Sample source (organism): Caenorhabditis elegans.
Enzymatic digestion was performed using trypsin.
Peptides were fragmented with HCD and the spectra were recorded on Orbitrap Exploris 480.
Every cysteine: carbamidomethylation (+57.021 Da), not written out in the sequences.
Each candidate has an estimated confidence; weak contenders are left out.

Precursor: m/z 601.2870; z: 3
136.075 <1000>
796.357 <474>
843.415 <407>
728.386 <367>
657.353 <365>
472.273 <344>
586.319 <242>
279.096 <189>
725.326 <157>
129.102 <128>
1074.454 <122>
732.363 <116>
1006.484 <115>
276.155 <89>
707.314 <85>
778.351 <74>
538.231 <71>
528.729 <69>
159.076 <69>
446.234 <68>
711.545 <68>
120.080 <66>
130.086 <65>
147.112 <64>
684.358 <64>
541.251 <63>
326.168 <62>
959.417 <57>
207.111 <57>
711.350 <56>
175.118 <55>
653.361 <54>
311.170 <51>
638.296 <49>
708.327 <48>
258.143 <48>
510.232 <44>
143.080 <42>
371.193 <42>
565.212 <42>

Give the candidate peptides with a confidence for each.
1) KSFM(+15.99)AGSAYDAANPVEK | 99%

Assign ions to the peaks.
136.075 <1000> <immonium Y>
796.357 <474> <b8>
843.415 <407> <y8>
728.386 <367> <y7>
657.353 <365> <y6>
472.273 <344> <y4>
586.319 <242> <y5>
279.096 <189> <internal YD>
725.326 <157> <b7>
129.102 <128> <y1-H2O>
1074.454 <122> <b10>
732.363 <116> <b8-CH4SO>
1006.484 <115> <y9>
276.155 <89> <y2>
707.314 <85> <b7-H2O>
778.351 <74> <b8-H2O>
538.231 <71> <?>
528.729 <69> <b10-H2O 2+>
159.076 <69> <internal SA>
446.234 <68> <b4-CH4SO>
711.545 <68> <?>
120.080 <66> <immonium F>
130.086 <65> <y1-NH3>
147.112 <64> <y1>
684.358 <64> <?>
541.251 <63> <?>
326.168 <62> <internal PVE>
959.417 <57> <b9>
207.111 <57> <?>
711.350 <56> <y7-NH3>
175.118 <55> <?>
653.361 <54> <?>
311.170 <51> <internal NPV>
638.296 <49> <b6>
708.327 <48> <?>
258.143 <48> <y2-H2O>
510.232 <44> <b4>
143.080 <42> <internal AA>
371.193 <42> <?>
565.212 <42> <?>

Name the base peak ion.
At m/z 136.075 the ion is immonium Y, which denotes the immonium ion of tyrosine.

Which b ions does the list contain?
b4, b6, b7, b8, b9 and b10.

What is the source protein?
LIM zinc-binding domain-containing protein (tag-273, A0A061AD47), residues 460 to 476.

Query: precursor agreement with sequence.
Calc. m/z 601.2857, error +2.2 ppm.